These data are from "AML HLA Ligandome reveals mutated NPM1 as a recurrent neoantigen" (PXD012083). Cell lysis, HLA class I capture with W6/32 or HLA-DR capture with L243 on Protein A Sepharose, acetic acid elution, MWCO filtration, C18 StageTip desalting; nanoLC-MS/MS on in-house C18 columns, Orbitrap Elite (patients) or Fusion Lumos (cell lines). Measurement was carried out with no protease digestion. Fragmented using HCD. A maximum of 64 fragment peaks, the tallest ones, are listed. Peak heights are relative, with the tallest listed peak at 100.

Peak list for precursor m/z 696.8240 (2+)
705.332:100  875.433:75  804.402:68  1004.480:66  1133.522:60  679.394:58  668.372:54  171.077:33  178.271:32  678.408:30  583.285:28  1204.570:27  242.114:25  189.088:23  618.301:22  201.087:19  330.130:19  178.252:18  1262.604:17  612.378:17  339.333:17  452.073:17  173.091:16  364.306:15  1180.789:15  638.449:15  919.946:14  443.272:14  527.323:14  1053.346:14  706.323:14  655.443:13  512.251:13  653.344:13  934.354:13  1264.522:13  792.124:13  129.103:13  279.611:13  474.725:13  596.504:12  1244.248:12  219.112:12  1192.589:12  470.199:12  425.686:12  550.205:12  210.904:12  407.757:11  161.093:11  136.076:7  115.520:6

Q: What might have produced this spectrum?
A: TSAEEAVSWQER
Posterior probability: 0.99

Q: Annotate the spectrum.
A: 161.093 -> a2 | 171.077 -> b2-H2O | 173.091 -> internal AE-CO | 189.088 -> b2 | 201.087 -> internal AE | 242.114 -> b3-H2O | 330.130 -> internal AEE | 618.301 -> y4 | 705.332 -> y5 | 804.402 -> y6 | 875.433 -> y7 | 1004.480 -> y8 | 1133.522 -> y9 | 1204.570 -> y10

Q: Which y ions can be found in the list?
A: y4, y5, y6, y7, y8, y9 and y10.

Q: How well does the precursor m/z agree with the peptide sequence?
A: m/z calculated: 696.8231. Resulting error: +1.2 ppm.

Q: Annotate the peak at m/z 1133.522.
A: Ion y9 is the peak at m/z 1133.522: the last 9 residues (EEAVSWQER), charge 1+.